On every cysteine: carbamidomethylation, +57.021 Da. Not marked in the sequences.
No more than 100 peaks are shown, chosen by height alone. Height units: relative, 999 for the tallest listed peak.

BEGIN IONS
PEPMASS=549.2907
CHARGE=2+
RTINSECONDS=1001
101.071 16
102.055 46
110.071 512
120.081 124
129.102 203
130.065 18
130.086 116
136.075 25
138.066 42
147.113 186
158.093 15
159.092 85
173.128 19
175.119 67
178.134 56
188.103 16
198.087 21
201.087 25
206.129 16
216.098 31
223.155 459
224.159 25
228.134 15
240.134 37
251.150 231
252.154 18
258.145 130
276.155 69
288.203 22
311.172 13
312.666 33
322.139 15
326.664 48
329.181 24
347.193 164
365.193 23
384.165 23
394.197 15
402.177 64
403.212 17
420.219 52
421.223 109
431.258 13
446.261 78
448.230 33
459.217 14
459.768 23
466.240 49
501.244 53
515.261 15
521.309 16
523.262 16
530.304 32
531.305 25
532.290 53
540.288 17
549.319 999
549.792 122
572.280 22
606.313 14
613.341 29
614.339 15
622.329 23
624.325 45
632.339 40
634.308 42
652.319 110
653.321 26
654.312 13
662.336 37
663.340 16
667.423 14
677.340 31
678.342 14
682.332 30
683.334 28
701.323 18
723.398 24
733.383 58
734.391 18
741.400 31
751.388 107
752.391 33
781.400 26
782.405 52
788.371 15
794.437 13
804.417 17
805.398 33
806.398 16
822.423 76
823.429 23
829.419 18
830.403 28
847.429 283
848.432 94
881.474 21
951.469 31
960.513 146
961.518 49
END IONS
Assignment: HINTWVAEK
Conf.: confident, 99%
Modifications: none | Chemical formula: C50H76N14O14 | Calculated monoisotopic mass: 1096.5665 Da | Share of listed intensity explained: 62% | Backbone bonds with an ion: 8 of 8 | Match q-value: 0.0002 | Protein: Serpin B6 (SERPINB6, P35237) | Neutral mass: 1096.567 Da | Order not shown by the fragments: none
Annotation: 147.113 is y_1; 276.155 is y_2; 347.193 is y_3; 446.261 is y_4; 632.339 is y_5; 733.383 is y_6; 847.429 is y_7; 960.513 is y_8; 251.150 is b_2; 365.193 is b_3; 466.240 is b_4; 652.319 is b_5; 326.664 is b_5^2; 751.388 is b_6; 822.423 is b_7; 951.469 is b_8; 129.102 is y_1-H2O; 130.086 is y_1-NH3; 258.145 is y_2-H2O; 329.181 is y_3-H2O; 829.419 is y_7-H2O; 830.403 is y_7-NH3; 448.230 is b_4-H2O; 634.308 is b_5-H2O; 804.417 is b_7-H2O; 805.398 is b_7-NH3; 223.155 is a_2; 624.325 is a_5; 723.398 is a_6; 540.288 is p-H2O^2; 188.103 is internal NT-CO; 198.087 is internal NT-H2O; 201.087 is internal AE; 216.098 is internal NT; 228.134 is internal IN; 384.165 is internal NTW-H2O; 402.177 is internal NTW; 501.244 is internal NTWV; 515.261 is internal INTW; 102.055 is immonium E; 110.071 is immonium H; 159.092 is immonium W; 224.159 is a_2 iso1; 252.154 is b_2 iso1; 653.321 is b_5 iso1; 734.391 is y_6 iso1; 752.391 is b_6 iso1; 806.398 is b_7-NH3 iso1; 823.429 is b_7 iso1; 848.432 is y_7 iso1; 961.518 is y_8 iso1

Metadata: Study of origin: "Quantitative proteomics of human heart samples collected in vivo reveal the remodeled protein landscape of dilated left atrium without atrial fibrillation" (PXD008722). Sample source (organism): Homo sapiens. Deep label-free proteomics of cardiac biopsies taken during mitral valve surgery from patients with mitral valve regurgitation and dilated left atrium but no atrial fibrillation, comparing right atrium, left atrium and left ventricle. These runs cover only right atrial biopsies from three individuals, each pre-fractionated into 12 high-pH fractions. The sample: material: right atrium biopsy; clinical group: mitral valve regurgitation; fraction: 9. Digestion protease: trypsin. Recorded with HCD fragmentation (instrument: Q Exactive).